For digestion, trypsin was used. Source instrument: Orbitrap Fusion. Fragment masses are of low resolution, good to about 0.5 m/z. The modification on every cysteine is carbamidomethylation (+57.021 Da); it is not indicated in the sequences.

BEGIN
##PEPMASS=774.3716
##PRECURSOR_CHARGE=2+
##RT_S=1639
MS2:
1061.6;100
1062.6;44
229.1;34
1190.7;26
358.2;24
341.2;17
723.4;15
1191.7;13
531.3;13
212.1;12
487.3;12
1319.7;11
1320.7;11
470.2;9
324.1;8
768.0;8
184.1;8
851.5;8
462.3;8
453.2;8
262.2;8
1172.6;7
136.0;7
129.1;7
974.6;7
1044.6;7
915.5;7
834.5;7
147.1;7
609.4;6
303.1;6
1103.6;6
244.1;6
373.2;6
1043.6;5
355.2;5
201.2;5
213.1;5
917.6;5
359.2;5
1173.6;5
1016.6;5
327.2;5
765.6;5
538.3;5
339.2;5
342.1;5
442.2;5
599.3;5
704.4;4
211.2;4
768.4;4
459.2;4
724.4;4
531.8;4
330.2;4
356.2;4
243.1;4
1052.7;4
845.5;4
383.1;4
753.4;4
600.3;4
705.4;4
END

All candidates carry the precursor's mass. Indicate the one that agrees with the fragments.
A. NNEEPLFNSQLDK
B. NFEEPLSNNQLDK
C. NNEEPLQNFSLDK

C, sequence NNEEPLQNFSLDK. Counting the matched b and y ions gives 12 for A, 3 for B and 14 for C.

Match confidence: 0.99
Explained peaks: y1-H2O = 129.1; y1 = 147.1; a2 = 201.2; b2-H2O = 211.2; b2-NH3 = 212.1; b2 = 229.1; y2-H2O = 244.1; y2 = 262.2; a3 = 330.2; b3-NH3 = 341.2; b3 = 358.2; b3 isotope = 359.2; a4 = 459.2; y4 = 462.3; b4-NH3 = 470.2; b4 = 487.3; y9^2+ = 531.3; y5 = 609.4; y6 = 723.4; y6 isotope = 724.4; parent-H2O^2+ = 765.6; y7-NH3 = 834.5; y7 = 851.5; y9-H2O = 1043.6; y9-NH3 = 1044.6; y9 = 1061.6; y9 isotope = 1062.6; y10-H2O = 1172.6; y10 = 1190.7; y10 isotope = 1191.7; y11 = 1319.7; y11 isotope = 1320.7